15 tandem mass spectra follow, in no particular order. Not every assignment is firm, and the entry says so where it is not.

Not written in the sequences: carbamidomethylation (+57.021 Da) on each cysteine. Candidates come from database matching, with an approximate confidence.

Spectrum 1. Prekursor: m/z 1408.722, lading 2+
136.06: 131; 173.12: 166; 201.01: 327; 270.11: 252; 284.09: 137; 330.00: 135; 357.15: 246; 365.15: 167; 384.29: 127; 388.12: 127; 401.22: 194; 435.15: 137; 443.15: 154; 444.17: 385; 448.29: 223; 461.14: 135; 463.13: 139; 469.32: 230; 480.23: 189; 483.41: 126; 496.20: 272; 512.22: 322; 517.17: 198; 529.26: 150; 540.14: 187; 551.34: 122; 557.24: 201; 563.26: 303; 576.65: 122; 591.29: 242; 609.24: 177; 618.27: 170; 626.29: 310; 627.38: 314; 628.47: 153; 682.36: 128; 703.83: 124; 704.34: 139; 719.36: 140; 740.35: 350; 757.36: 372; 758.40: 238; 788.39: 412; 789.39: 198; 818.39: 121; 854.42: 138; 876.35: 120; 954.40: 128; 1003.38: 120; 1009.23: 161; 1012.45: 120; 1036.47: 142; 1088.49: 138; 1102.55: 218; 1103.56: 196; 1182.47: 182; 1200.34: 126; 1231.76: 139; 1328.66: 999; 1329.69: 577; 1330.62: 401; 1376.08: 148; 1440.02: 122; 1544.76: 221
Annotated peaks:
mz,ion
1328.66,y14+
1329.69,y14+ isotope
788.39,y8+
757.36,b7+
740.35,b7-NH3+
201.01,b2+
512.22,b5-H2O+
626.29,b6-H2O+
270.11,b3-H2O+
758.40,b7+ isotope
1544.76,y16+
1102.55,y12+
789.39,y8+ isotope
517.17,y5+
401.22,b4+
618.27,y6+
173.12,a2+
854.42,b8+
388.12,y4+
Candidates:
  SISLENIPTAVFSEPEGGTVGLTEAAAR (90%)
Matched intensity: 43%
Bond coverage: 11 of 27

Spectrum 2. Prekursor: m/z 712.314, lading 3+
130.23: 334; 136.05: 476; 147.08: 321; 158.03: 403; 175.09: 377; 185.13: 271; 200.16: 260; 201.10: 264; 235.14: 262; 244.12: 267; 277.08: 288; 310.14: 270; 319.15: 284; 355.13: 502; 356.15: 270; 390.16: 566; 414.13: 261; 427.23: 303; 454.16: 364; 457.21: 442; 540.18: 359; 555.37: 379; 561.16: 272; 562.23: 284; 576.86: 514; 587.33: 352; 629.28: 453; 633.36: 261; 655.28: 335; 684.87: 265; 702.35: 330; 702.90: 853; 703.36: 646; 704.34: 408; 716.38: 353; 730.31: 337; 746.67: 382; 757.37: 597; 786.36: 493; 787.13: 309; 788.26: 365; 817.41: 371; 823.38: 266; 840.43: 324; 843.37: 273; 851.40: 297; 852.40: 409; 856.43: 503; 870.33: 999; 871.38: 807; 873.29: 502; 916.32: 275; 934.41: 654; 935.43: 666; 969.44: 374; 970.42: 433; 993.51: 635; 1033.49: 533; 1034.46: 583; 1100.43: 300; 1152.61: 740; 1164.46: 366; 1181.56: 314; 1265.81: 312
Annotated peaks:
mz,ion
934.41,y8+
703.36,b13++
1033.49,y9+
136.05,imm. Y
629.28,y5+
457.21,y3+
158.03,a2+
1164.46,y10+
540.18,b5+
730.31,y6+
840.43,b8+
147.08,y1+
916.32,y8-H2O+
310.14,y2+
823.38,b8-NH3+
Candidates:
  NAPEQVSNMMVGM(ox)TGDFYK (99%)
Matched intensity: 23%
Bond coverage: 10 of 18

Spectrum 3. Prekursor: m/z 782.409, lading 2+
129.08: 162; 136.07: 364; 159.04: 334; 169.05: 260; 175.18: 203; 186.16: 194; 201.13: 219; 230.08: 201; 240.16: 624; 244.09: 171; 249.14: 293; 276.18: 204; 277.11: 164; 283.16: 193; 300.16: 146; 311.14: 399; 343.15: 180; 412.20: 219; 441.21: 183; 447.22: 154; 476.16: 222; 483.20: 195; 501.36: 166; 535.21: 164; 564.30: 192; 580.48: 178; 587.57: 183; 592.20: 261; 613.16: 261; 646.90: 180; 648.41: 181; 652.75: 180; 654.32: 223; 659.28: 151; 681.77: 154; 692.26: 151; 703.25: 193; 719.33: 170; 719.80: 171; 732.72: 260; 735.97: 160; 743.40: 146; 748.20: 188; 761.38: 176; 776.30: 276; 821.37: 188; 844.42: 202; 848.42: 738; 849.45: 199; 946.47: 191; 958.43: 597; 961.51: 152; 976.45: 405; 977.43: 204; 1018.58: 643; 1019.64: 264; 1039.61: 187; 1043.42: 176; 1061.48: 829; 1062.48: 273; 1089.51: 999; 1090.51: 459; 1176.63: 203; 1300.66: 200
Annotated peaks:
mz,ion
1089.51,y10+
848.42,y7+
1018.58,y9+
1090.51,y10+ isotope
159.04,b2+
1019.64,y9+ isotope
175.18,y1+
1176.63,y11+
849.45,y7+ isotope
703.25,y13++
648.41,y5+
761.38,y6+
535.21,y4+
447.22,a5+
961.51,y8+
743.40,y6-H2O+
Candidates:
  SANDSAGLSIINFVR (99%)
Matched intensity: 31%
Bond coverage: 10 of 14

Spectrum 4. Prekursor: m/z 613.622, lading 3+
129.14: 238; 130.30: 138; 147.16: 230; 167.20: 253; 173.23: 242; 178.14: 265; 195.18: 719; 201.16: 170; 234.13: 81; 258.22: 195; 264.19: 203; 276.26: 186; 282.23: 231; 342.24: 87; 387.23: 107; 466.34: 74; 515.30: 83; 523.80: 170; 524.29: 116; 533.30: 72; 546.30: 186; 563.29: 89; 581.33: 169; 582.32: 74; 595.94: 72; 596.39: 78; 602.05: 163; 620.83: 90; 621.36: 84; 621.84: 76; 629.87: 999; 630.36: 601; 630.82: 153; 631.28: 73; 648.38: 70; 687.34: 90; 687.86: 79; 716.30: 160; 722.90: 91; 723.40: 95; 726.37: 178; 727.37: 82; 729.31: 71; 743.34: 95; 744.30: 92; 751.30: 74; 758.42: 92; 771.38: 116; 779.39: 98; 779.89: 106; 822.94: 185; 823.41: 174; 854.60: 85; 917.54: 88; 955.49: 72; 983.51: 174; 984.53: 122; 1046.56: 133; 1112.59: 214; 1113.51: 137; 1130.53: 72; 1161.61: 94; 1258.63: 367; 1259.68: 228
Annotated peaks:
mz,ion
629.87,y10++
195.18,b2+
1258.63,y10+
167.20,a2+
129.14,y1-H2O+
282.23,b3+
147.16,y1+
1259.68,y10+ isotope
264.19,b3-H2O+
258.22,y2-H2O+
276.26,y2+
822.94,y14++
523.80,y8++
581.33,b6+ or y9++
1046.56,y8+
387.23,y3-H2O+
779.39,y13++
1161.61,y9+
722.90,y12++
687.34,y11++
620.83,y10-H2O++
563.29,b6-H2O+
917.54,y7+
596.39,b11++
466.34,b5+
533.30,y4+
648.38,y5+
Candidates:
  GHSLADPDELRDQEEK (99%)
Matched intensity: 53%
Bond coverage: 12 of 15

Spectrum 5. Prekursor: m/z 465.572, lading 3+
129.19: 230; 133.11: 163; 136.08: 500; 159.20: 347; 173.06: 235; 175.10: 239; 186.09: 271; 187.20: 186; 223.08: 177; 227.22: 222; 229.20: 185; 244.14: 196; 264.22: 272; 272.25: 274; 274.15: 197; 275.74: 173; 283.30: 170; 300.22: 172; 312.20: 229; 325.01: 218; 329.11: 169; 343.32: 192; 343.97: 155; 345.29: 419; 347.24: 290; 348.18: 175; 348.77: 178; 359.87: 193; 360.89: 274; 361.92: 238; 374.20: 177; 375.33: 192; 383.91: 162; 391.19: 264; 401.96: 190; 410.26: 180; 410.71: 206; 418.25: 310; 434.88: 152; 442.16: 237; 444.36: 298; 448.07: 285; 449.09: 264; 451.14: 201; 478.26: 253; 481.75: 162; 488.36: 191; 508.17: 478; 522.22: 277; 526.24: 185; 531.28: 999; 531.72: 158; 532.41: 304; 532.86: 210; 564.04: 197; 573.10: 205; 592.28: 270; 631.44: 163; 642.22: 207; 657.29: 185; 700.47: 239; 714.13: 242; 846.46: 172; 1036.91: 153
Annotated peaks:
mz,ion
531.28,y5+
136.08,imm. Y
345.29,y3+
418.25,b4-H2O+
444.36,y4+
175.10,y1+
573.10,y13++
Candidates:
  SYGQGGGASVSVVAR (90%)
Matched intensity: 19%
Bond coverage: 5 of 14

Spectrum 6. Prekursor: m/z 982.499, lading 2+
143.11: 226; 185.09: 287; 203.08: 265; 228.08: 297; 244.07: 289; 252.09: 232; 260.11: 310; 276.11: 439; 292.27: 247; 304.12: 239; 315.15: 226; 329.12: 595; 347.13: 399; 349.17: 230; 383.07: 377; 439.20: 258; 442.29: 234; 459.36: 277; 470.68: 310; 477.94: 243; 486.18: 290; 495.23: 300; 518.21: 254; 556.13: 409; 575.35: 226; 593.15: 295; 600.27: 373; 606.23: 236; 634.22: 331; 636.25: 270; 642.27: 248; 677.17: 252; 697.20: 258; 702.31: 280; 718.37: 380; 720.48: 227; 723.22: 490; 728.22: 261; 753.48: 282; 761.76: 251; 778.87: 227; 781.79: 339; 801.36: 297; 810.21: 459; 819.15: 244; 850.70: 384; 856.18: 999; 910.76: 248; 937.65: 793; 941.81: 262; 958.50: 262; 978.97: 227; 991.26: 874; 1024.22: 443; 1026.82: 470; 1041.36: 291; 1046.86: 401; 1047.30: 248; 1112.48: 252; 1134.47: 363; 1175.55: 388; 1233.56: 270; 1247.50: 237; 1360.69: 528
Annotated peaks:
mz,ion
329.12,b3-H2O+
1360.69,y12+
276.11,y2+ or b2+
347.13,b3+
718.37,y6+
1134.47,y10+
459.36,b8++
518.21,y4+
1247.50,y11+
Candidates:
  M(ox)KAQEIISSIEAEEIEK (90%)
Matched intensity: 16%
Bond coverage: 7 of 16

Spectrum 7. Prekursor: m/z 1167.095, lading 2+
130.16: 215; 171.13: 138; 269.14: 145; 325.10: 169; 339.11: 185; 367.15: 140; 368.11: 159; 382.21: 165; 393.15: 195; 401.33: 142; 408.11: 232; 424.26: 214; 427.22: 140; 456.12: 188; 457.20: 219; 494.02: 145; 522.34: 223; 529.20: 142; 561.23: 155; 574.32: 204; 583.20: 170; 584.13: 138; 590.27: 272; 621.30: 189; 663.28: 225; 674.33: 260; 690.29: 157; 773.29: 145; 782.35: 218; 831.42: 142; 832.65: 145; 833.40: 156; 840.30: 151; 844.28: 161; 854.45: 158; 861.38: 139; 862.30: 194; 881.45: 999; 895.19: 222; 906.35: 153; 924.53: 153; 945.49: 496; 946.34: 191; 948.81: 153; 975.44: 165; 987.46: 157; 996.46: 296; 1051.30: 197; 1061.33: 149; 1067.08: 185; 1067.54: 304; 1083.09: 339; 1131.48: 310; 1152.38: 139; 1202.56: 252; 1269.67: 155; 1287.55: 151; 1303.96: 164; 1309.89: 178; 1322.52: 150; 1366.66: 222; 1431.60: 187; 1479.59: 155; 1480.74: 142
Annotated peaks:
mz,ion
945.49,y8+
1131.48,y10+
1202.56,y11+ or b13+
522.34,y4+
393.15,y3+
946.34,y8+ isotope
621.30,y5+
339.11,b4-H2O+
831.42,y7-NH3+
Candidates:
  AATLGGATFLDIAADPNLVEM(ox)AR (90%)
Matched intensity: 17%
Bond coverage: 5 of 22

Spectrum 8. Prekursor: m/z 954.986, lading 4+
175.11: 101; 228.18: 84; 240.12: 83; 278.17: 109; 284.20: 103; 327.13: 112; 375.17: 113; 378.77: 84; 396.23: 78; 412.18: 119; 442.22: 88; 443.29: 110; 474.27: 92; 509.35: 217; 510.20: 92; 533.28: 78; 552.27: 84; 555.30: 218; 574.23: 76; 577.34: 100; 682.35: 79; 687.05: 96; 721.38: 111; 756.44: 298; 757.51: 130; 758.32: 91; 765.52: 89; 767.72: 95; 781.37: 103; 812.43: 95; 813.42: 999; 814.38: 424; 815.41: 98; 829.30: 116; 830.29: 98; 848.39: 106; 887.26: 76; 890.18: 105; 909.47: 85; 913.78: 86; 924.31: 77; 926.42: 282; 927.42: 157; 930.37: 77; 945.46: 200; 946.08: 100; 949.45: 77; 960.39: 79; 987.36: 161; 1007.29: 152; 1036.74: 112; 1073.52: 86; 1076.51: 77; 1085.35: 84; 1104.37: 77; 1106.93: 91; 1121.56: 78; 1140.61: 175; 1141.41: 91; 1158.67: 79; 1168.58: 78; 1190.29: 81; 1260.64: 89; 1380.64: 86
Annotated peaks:
mz,ion
813.42,y8+
814.38,y8+ isotope
756.44,y7+
926.42,y9+
555.30,b6+
945.46,y18++ or y26-H2O+++
927.42,y9+ isotope
757.51,y7+ isotope
284.20,b3+
175.11,y1+
474.27,y4+
1380.64,y13+
909.47,y9-NH3+
378.77,y7++
949.45,b9-NH3+
1076.51,b10-H2O+
Candidates:
  LGLAEAPWQKEEEGLYNPPTVNPDNQLGPGQLVSR (90%)
Matched intensity: 42%
Bond coverage: 8 of 34

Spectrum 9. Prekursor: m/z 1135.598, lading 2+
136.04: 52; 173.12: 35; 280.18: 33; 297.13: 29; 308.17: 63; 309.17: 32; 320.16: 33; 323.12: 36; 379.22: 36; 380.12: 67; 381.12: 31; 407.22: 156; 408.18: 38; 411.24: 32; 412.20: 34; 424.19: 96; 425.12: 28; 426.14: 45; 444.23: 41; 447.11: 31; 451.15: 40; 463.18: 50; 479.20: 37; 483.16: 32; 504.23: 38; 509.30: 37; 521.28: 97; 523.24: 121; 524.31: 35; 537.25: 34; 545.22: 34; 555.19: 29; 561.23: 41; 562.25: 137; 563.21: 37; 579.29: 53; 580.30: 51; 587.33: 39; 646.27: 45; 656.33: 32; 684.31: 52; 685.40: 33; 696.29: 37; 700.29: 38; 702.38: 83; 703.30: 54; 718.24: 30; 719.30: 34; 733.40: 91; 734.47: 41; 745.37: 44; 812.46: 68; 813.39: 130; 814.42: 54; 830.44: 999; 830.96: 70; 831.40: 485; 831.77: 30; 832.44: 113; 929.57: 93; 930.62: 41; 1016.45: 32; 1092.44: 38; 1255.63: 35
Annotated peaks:
mz,ion
830.44,y7+
407.22,y3-NH3+
813.39,y7-NH3+
523.24,y4+
424.19,y3+
929.57,y8+
733.40,y6+
812.46,y7-H2O+
814.42,y7-NH3+ isotope
579.29,b7-H2O+
136.04,imm. Y
930.62,y8+ isotope
734.47,y6+ isotope
408.18,y3-NH3+ isotope
1092.44,y9+
509.30,b6-NH3+
696.29,b8+
1255.63,y10+
173.12,a2+
524.31,y4+ isotope
412.20,b5-NH3+
411.24,b5-H2O+
425.12,y3+ isotope
Candidates:
  TVGNGPAVGYVYYVPPIVNYK (90%)
Matched intensity: 50%
Bond coverage: 8 of 20

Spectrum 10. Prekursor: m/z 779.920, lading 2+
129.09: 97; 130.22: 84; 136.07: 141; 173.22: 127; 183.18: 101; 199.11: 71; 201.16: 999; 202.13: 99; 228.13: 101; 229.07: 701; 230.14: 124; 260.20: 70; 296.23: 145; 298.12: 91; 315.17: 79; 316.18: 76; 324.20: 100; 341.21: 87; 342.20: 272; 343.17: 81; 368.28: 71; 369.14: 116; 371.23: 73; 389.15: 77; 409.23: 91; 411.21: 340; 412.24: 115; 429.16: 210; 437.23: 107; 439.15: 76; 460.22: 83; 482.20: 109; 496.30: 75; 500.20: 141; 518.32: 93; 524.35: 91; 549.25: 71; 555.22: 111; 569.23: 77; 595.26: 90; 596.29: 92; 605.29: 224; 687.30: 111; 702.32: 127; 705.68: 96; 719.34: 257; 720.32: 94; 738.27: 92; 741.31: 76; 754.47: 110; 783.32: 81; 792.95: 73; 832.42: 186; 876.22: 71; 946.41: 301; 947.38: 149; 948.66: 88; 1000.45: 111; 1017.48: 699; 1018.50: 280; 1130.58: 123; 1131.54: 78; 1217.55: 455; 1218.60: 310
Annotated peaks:
mz,ion
201.16,a2+
229.07,b2+
1017.48,y9+
1217.55,y11+
411.21,b4-H2O+
1218.60,y11+ isotope
946.41,y8+
1018.50,y9+ isotope
342.20,b3+
719.34,y6+
605.29,y5+
429.16,b4+
832.42,y7+
947.38,y8+ isotope
500.20,y4-H2O+ or y9-H2O++
702.32,y6-NH3+
1130.58,y10+
412.24,b4-H2O+ isotope
1000.45,y9-NH3+
324.20,b3-H2O+
129.09,y1-H2O+
720.32,y6+ isotope
518.32,y4+
524.35,b5-H2O+
595.26,b6-H2O+
1131.54,y10+ isotope
389.15,y3+
371.23,y3-H2O+
260.20,y2+
Candidates:
  DLLSLANLNSEELK (99%)
Matched intensity: 68%
Bond coverage: 11 of 13

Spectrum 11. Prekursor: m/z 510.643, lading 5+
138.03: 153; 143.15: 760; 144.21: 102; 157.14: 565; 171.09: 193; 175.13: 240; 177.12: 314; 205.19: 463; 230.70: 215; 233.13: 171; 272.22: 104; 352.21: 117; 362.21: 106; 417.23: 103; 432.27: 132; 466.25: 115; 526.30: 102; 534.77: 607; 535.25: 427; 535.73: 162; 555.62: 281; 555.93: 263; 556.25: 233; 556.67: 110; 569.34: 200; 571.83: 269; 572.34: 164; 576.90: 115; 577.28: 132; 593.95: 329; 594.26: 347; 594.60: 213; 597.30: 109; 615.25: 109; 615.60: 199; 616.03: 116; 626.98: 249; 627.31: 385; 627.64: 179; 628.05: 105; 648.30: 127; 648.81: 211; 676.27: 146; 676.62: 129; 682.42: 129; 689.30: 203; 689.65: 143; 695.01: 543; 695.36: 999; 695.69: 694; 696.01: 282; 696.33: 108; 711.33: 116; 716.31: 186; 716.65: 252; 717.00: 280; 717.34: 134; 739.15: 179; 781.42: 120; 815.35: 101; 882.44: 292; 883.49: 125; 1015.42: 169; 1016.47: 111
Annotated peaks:
mz,ion
143.15,a2+
534.77,y8++
157.14,y1-H2O+
175.13,y1+
230.70,y3++ or b5++
171.09,b2+
352.21,y5++
466.25,y7++
272.22,b3+
815.35,y6-NH3+
Candidates:
  GITMGFVDLM(ox)REDHVEQDRER (60%)
  GITM(ox)GFVDLMREDHVEQDRER (35%)

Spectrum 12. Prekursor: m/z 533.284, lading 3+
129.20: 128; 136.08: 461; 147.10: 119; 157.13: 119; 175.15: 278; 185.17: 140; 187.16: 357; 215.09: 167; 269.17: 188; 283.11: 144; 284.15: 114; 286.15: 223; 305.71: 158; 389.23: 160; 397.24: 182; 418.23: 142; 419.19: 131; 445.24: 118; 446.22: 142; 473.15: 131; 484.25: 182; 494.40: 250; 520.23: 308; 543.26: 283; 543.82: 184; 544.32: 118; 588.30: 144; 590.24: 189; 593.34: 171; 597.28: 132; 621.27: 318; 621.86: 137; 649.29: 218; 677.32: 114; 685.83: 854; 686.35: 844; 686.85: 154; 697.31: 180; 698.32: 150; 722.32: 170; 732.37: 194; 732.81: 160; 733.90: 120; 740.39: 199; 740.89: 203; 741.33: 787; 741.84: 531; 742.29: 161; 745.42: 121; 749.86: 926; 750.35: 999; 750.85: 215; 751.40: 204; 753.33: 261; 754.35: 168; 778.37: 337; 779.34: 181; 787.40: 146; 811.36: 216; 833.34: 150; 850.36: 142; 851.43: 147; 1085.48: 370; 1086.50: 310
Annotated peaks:
mz,ion
750.35,y12++
685.83,y11++
1085.48,y9+
778.37,y6+
621.27,y10++
1086.50,y9+ isotope
520.23,y4+
543.26,y9++
175.15,y1+
649.29,y5+
779.34,y6+ isotope
389.23,y3+
305.71,b5++
446.22,y7++
Candidates:
  VQERPPLEEMTLR (99%)
Matched intensity: 31%
Bond coverage: 11 of 12

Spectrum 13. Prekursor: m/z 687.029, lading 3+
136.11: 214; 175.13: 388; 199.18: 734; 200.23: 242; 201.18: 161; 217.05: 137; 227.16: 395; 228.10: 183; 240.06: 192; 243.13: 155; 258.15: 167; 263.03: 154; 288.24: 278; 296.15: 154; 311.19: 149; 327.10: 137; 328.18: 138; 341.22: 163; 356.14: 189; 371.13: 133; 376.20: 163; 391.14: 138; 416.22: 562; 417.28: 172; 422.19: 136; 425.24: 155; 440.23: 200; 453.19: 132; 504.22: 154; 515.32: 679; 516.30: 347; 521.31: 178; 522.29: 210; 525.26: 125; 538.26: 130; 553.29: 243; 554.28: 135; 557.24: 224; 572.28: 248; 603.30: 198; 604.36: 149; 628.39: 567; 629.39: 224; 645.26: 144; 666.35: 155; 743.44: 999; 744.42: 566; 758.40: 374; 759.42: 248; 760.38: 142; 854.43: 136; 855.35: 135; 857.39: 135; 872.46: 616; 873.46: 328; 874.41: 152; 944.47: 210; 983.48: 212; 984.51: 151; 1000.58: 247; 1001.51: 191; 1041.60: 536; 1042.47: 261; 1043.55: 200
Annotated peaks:
mz,ion
743.44,y6+
199.18,a2+
515.32,y4+
872.46,y7+
628.39,y5+
744.42,y6+ isotope
416.22,y3+
227.16,b2+
175.13,y1+
873.46,y7+ isotope
288.24,y2+
1000.58,y8+
553.29,b5-H2O+
629.39,y5+ isotope
983.48,y8-NH3+
1001.51,y8+ isotope
356.14,b3+
521.31,b9-H2O++
417.28,y3+ isotope
258.15,y4++
666.35,b6-H2O+
984.51,y8-NH3+ isotope
328.18,a3+
854.43,y7-H2O+
Candidates:
  ILEQSILDM(ox)QEDLVQLR (99%)
Matched intensity: 53%
Bond coverage: 10 of 16

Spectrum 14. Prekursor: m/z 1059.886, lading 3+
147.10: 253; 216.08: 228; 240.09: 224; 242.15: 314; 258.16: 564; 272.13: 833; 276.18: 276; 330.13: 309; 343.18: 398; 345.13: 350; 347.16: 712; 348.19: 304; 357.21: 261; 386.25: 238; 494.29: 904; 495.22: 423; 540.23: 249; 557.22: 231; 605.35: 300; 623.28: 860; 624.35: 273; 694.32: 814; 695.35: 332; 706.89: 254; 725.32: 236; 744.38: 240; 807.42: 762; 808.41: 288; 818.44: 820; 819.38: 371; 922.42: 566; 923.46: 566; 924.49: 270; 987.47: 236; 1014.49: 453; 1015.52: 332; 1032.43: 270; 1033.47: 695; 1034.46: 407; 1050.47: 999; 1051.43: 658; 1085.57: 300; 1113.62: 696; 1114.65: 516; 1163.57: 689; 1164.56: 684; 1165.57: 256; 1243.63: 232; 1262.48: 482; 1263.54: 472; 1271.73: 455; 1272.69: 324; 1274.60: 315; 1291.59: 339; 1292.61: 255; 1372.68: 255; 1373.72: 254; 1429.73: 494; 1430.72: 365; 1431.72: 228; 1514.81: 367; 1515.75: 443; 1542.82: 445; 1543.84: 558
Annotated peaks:
mz,ion
1050.47,y9+
494.29,y4+
623.28,y5+
272.13,b3+
818.44,b8+
694.32,y6+
807.42,y7+
347.16,y3+
1113.62,b11+
1033.47,y19++ or y9-NH3+
1163.57,y10+
1051.43,y9+ isotope
922.42,y8+
1114.65,b11+ isotope
1429.73,b15+
1271.73,b13+
1014.49,b10+
1542.82,b16+
343.18,b4+
819.38,b8+ isotope
1430.72,b15+ isotope
1291.59,y11+
695.35,y6+ isotope
1015.52,b10+ isotope
1272.69,b13+ isotope
1085.57,a11+
808.41,y7+ isotope
276.18,y2+
624.35,y5+ isotope
1032.43,y9-H2O+
1292.61,y11+ isotope
1372.68,b14+
1373.72,b14+ isotope
147.10,y1+
1243.63,a13+
557.22,b11++
Candidates:
  SAIAYGVRPVVGTTGLSQEQIQDLAEFAEK (99%)
Matched intensity: 64%
Bond coverage: 20 of 29

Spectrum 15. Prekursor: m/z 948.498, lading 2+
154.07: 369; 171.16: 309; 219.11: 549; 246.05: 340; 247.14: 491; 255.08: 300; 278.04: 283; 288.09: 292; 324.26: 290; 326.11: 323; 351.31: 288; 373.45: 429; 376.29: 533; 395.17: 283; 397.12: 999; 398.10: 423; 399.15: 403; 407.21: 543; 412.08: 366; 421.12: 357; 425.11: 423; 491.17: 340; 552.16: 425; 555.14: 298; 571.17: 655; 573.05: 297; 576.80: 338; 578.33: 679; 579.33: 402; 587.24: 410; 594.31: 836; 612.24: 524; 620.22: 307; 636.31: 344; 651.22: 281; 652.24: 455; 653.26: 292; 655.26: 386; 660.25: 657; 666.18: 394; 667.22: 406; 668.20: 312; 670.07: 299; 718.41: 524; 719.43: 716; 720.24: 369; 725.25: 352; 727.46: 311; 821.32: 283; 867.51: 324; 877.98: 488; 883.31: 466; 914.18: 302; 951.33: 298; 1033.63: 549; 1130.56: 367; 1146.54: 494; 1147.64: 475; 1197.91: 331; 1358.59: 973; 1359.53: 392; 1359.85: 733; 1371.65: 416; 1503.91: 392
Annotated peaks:
mz,ion
1358.59,y12+
571.17,y5+
219.11,a2+
1033.63,y9+
718.41,y6+
1146.54,y10+
247.14,b2+
1359.53,y12+ isotope
288.09,y2+
Candidates:
  VFQYPDIAEDFLGLLR (90%)
Matched intensity: 18%
Bond coverage: 7 of 15

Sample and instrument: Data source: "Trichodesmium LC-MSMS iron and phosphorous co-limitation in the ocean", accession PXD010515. Sample source (organism): Trichodesmium erythraeum IMS101. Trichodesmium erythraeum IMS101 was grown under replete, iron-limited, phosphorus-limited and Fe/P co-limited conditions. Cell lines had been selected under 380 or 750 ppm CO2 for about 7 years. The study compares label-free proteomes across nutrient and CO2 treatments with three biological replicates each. Experimental condition: strain: IMS101. For digestion, trypsin was used. Mass spectrometer: Orbitrap Fusion. MS2 resolution: low (0.5 m/z tolerance).